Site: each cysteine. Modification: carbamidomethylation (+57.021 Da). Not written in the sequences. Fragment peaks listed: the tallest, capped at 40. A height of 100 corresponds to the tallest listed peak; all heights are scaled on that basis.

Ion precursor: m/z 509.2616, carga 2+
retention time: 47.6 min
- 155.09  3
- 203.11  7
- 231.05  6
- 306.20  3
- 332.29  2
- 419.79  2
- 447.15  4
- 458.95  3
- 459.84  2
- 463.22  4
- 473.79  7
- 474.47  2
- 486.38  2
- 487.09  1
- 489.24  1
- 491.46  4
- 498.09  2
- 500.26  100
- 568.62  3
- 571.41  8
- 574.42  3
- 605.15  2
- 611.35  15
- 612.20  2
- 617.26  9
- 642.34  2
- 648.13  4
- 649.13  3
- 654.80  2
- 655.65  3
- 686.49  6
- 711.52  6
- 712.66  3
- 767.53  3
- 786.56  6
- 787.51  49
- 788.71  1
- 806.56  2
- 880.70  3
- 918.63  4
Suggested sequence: VMTDPYVGK(+8) - secure, 99%
Elemental formula: C39[13C]6H72N8[15N]2O14S
Theoretical neutral mass: 1016.5092 Da
Error: -0.6 ppm
Intensity explained: 64%
Bond coverage: 5 of 8
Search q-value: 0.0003
Protein: Elongation factor G (fusA, A6QEJ9)
Measured neutral mass: 1016.509 Da
Order not fixed by the main ion series: P5-G8
Fragment annotation: 155.09 [y(1)] | 203.11 [a(2)] | 231.05 [b(2)] | 447.15 [b(4)] | 500.26 [prec-H2O^2] | 571.41 [y(5)] | 686.49 [y(6)] | 787.51 [y(7)] | 788.71 [y(7) 13C] | 918.63 [y(8)]

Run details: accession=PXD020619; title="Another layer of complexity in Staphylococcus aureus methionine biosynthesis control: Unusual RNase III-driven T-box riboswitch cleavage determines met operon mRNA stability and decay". In terms of species, the sample is from Staphylococcus aureus subsp. aureus str. Newman. Proteins were subjected to digestion with trypsin. Fragmentation by CID. Expect fragment mass errors of up to 0.5 m/z.